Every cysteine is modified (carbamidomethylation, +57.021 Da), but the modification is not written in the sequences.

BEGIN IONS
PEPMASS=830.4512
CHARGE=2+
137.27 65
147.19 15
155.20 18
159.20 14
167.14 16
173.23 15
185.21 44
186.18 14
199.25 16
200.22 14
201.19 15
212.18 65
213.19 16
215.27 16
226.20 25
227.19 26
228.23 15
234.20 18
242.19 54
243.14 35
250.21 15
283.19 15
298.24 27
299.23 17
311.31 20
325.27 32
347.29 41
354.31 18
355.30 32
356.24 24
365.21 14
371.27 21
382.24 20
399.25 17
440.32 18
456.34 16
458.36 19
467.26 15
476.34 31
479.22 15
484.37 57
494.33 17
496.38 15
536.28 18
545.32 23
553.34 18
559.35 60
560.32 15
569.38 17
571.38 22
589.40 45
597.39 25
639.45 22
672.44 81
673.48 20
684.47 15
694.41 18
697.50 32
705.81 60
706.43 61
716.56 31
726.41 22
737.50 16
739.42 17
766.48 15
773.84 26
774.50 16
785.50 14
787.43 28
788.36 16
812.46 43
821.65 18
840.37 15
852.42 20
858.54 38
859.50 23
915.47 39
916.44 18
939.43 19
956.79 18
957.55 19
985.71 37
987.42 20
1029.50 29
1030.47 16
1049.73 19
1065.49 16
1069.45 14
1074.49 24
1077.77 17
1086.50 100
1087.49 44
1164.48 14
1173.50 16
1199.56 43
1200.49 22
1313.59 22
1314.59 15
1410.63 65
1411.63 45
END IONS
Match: LK[+8.0142]PNLGNGADLPNYR[+10.0083]
Conf.: confident, 99%
Other possibilities: none
Monoisotopic mass: 1658.8859 Da
Matched intensity: 37%
Protein match: Nuclear migration protein nudC (NUDC, Q9Y266)
Neutral mass: 1658.888 Da
What each peak is:
| m/z | ion |
|---|---|
| 167.14 | y(1)-H2O |
| 185.21 | y(1) |
| 250.21 | b(2) |
| 347.29 | b(3) |
| 458.36 | y(8)²⁺ |
| 559.35 | y(4) |
| 560.32 | y(4) iso1 |
| 672.44 | y(5) |
| 673.48 | y(5) iso1 |
| 705.81 | y(13)²⁺ |
| 785.50 | b(8)-NH3 |
| 787.43 | y(6) |
| 788.36 | y(6) iso1 |
| 821.65 | precursor-H2O²⁺ |
| 858.54 | y(7) |
| 859.50 | y(7) iso1 |
| 915.47 | y(8) |
| 916.44 | y(8) iso1 |
| 1029.50 | y(9) |
| 1030.47 | y(9) iso1 |
| 1086.50 | y(10) |
| 1087.49 | y(10) iso1 |
| 1199.56 | y(11) |
| 1200.49 | y(11) iso1 |
| 1313.59 | y(12) |
| 1314.59 | y(12) iso1 |
| 1410.63 | y(13) |
| 1411.63 | y(13) iso1 |

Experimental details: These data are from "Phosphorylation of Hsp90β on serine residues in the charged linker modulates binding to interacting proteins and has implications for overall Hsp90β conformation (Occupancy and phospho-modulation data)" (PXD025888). Organism: Homo sapiens. Spectrometer: Orbitrap Fusion. MS2 resolution: low (0.5 m/z tolerance).